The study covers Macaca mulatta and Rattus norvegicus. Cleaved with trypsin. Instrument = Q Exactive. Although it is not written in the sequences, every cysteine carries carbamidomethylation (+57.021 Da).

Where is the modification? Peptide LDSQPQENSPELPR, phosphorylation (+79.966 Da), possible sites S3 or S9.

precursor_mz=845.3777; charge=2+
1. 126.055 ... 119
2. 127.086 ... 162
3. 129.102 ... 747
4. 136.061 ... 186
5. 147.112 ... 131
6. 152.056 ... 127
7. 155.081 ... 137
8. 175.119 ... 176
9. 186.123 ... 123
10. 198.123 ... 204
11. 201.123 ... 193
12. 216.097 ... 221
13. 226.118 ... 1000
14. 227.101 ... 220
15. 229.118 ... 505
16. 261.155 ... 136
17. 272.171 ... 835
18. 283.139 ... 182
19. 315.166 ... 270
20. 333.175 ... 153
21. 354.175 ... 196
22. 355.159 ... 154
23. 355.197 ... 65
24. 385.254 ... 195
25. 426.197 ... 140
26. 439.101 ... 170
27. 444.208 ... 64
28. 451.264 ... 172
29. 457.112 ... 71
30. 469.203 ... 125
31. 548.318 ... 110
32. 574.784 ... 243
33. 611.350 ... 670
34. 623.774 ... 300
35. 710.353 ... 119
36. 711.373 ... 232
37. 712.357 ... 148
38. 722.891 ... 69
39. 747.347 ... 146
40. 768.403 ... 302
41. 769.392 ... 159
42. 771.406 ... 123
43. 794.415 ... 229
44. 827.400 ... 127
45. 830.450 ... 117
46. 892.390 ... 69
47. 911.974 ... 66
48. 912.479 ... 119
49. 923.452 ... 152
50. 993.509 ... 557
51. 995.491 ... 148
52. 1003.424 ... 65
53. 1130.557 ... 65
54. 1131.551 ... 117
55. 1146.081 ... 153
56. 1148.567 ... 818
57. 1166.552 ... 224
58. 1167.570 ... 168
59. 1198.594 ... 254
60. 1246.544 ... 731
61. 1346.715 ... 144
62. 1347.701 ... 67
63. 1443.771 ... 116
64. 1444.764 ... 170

It is on S9, making the peptide LDSQPQENS(+79.97)PELPR. The ions y10 2+ at 623.774, y7 at 892.390 and y10 at 1246.544 fit S9 and not S3.

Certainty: near certain
Labelled peaks: 272.171 y2; 1148.567 y10-H3PO4; 1246.544 y10; 611.350 y5; 229.118 b2; 623.774 y10 2+; 574.784 y10-H3PO4 2+; 794.415 y7-H3PO4; 354.175 internal-QPQ; 385.254 y3; 201.123 a2; 175.119 y1; 355.159 internal-PQE; 923.452 y8-H3PO4; 426.197 b4-H2O; 469.203 internal-PQEN; 892.390 y7; 1003.424 y8-H2O; 444.208 b4